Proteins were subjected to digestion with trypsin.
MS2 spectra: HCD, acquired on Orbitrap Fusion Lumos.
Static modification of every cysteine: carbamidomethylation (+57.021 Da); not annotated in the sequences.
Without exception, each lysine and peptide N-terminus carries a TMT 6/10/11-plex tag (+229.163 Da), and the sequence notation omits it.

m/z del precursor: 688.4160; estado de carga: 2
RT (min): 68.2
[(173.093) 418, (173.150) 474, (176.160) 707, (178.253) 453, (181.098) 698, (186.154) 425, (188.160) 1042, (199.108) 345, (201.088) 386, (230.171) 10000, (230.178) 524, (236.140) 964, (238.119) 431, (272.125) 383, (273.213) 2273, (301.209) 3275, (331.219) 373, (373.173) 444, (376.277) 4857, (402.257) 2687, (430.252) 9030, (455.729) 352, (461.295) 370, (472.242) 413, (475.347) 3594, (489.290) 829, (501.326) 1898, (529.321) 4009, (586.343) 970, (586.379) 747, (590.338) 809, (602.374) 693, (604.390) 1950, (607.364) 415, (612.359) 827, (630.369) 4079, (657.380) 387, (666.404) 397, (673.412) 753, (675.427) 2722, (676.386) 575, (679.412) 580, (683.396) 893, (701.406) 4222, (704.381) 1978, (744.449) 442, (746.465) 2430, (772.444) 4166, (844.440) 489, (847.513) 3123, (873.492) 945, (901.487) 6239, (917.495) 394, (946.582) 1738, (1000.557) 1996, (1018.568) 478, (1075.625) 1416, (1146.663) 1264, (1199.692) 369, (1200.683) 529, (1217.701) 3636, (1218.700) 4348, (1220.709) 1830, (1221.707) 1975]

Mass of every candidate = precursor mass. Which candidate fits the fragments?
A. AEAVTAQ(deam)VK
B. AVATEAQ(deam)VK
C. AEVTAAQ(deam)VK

C: AEVTAAQ(deam)VK. In terms of matched b and y ions, the counts are 12 for A, 10 for B and 16 for C.

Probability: 0.99
Peak annotations:
internal TA: 173.093
internal AQ(deam): 201.088
cleaved tag: 230.171
internal AAQ(deam): 272.125
a1: 273.213
b1: 301.209
internal TAAQ(deam): 373.173
y1: 376.277
a2: 402.257
b2: 430.252
y2: 475.347
a3: 501.326
b3: 529.321
y3-H2O: 586.379
a4: 602.374
y3: 604.390
b4-H2O: 612.359
b4: 630.369
a5: 673.412
y4: 675.427
prec-H2O++: 679.412
b5-H2O: 683.396
b5: 701.406
a6: 744.449
y5: 746.465
b6: 772.444
y6: 847.513
a7: 873.492
b7: 901.487
y7: 946.582
b8: 1000.557
y8: 1075.625